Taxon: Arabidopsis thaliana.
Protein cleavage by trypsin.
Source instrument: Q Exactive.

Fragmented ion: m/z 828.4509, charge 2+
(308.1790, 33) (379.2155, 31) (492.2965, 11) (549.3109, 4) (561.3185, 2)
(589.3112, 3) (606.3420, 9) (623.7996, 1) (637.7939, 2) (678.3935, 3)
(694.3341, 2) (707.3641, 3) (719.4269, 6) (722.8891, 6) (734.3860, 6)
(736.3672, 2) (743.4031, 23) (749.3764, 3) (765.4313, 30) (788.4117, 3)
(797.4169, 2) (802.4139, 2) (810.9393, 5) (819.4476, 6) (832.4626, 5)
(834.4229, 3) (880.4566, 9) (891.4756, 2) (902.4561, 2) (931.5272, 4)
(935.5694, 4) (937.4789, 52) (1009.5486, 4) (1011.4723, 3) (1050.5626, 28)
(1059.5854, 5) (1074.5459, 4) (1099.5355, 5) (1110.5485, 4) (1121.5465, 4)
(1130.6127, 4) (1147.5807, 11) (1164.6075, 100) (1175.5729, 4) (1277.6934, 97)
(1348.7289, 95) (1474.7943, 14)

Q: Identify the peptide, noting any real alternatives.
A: GLHAINLGDSGFTVVR
Match probability: 99%

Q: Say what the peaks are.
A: 678.39 (y6), 765.43 (y7), 880.46 (y8), 937.48 (y9), 1050.56 (y10), 1164.61 (y11), 1277.69 (y12), 1348.73 (y13), 743.40 (y14++), 308.18 (b3), 379.22 (b4), 492.30 (b5), 606.34 (b6), 719.43 (b7), 891.48 (b9), 1147.58 (y11-NH3), 734.39 (y14-H2O++), 589.31 (b6-NH3), 819.45 (prec-H2O++)

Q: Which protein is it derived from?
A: Probable protein phosphatase 2C 80 (At5g66720, Q9LVQ8), residues 270 to 285.

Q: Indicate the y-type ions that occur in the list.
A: y6, y7, y8, y9, y10, y11, y12, y13 and y14.